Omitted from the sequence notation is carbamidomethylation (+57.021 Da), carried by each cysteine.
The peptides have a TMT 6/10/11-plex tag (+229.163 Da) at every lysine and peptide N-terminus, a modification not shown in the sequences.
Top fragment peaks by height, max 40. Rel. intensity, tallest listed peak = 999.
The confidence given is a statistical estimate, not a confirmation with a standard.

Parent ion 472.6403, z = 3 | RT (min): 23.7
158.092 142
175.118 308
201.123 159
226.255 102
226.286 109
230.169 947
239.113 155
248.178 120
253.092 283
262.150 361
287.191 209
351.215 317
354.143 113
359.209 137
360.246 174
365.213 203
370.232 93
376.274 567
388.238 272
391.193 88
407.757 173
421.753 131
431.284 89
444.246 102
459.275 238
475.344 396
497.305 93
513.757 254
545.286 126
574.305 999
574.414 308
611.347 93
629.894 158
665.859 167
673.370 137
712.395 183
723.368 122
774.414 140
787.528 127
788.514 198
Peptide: RQNTIVVK (0.99)
Elemental formula: C57[13C]8H116N16[15N]2O16 | Calculated mass: 1414.9026 Da | From protein: Protein BANP (BANP, Q8N9N5) | Precursor neutral mass: 1414.899 Da | Residues whose order the peaks leave open: R1-T4
Peak annotations: 376.274 is y1 | 475.344 is y2 | 574.414 is y3 | 365.213 is b4++ | 421.753 is b5++ | 497.305 is b2-NH3 | 611.347 is b3-NH3 | 712.395 is b4-NH3 | 230.169 is tag ion

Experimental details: The analysed material came from Homo sapiens. Recorded for this sample: strain: SaOS-2; material: osteosarcoma cells; tmt mix: MST4 overexpression and empty vector control, three replicates each. Proteins were cut into peptides with trypsin. Instrument = Orbitrap Fusion; fragmentation = HCD.